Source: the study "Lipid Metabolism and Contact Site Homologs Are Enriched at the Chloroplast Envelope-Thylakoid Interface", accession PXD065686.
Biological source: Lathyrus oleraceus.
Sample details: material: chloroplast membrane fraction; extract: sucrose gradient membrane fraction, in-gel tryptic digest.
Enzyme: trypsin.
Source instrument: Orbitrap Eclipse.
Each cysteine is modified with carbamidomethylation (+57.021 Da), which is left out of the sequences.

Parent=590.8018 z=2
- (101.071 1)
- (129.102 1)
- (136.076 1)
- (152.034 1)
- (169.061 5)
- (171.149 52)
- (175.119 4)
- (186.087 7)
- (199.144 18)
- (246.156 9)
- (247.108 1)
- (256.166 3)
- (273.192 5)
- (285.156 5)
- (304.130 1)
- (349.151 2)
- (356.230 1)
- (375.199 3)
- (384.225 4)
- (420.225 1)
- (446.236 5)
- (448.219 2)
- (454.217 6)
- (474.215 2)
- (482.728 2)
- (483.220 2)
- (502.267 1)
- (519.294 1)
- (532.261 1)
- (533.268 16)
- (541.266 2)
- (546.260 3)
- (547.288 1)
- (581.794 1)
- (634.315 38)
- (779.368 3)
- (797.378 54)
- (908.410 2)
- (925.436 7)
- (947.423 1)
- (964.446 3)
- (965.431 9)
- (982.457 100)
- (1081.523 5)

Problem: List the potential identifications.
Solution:
1) VVGQYTSAEAR [confident, 99%]

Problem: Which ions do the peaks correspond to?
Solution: 101.07: imm Q | 136.08: imm Y | 171.15: a2 | 175.12: y1 | 186.09: int GQ | 199.14: b2 | 246.16: y2 | 256.17: b3 | 285.16: int VGQ | 349.15: int GQY | 356.23: a4 | 375.20: y3 | 384.23: b4 | 446.24: y4 | 448.22: int VGQY | 454.22: y8-18^2 | 482.73: y9-18^2 | 483.22: y9-17^2 | 519.29: a5 | 532.26: y10-18^2 | 533.27: y5 | 541.27: y10^2 | 547.29: b5 | 581.79: precursor-18^2 | 634.32: y6 | 779.37: y7-18 | 797.38: y7 | 908.41: y8-17 | 925.44: y8 | 964.45: y9-18 | 965.43: y9-17 | 982.46: y9 | 1081.52: y10

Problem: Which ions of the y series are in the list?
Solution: y1, y2, y3, y4, y5, y6, y7, y8, y9 and y10.

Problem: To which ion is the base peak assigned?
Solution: Peak at m/z 982.457, assigned y9: the last 9 residues (GQYTSAEAR), charge 1+.

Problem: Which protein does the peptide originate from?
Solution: Thioredoxin-like protein HCF164, chloroplastic (KIW84_024809, A0A9D4YHQ4, Pisum sativum), residues 238 to 248.

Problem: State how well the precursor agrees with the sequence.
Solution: The mass error is +0.5 ppm, as the calculated m/z is 590.8015.